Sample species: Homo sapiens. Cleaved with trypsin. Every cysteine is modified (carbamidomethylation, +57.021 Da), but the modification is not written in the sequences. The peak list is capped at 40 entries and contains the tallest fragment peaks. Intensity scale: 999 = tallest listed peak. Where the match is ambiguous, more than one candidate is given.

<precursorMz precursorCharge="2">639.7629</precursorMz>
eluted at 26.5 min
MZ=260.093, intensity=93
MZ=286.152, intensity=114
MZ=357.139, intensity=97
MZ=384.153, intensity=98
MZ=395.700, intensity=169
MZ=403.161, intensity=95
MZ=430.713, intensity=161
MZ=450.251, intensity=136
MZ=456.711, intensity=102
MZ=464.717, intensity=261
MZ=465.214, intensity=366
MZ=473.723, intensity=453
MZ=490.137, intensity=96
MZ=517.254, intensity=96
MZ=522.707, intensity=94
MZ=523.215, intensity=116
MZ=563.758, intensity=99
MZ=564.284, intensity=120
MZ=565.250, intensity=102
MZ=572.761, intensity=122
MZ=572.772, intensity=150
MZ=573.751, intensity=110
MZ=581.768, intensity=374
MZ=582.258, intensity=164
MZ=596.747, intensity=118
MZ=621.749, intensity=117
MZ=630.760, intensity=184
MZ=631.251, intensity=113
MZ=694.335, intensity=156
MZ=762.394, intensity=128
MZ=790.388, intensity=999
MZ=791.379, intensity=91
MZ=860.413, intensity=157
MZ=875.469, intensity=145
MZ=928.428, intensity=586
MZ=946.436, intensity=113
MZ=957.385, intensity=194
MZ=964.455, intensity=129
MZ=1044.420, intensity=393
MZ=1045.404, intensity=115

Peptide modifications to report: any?
Yes, modified as follows: phosphorylation on S4.

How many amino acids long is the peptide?
Number of residues: 10.

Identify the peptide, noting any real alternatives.
SFSS(ph)PENFQR
Match probability: 0.98

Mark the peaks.
286.152: y2-NH3
395.700: y6²⁺
450.251: y3
473.723: y8-H3PO4²⁺
522.707: y8²⁺
564.284: y4
630.760: precursor-H2O²⁺
631.251: precursor-NH3²⁺
790.388: y6
946.436: y8-H3PO4
957.385: y7
1044.420: y8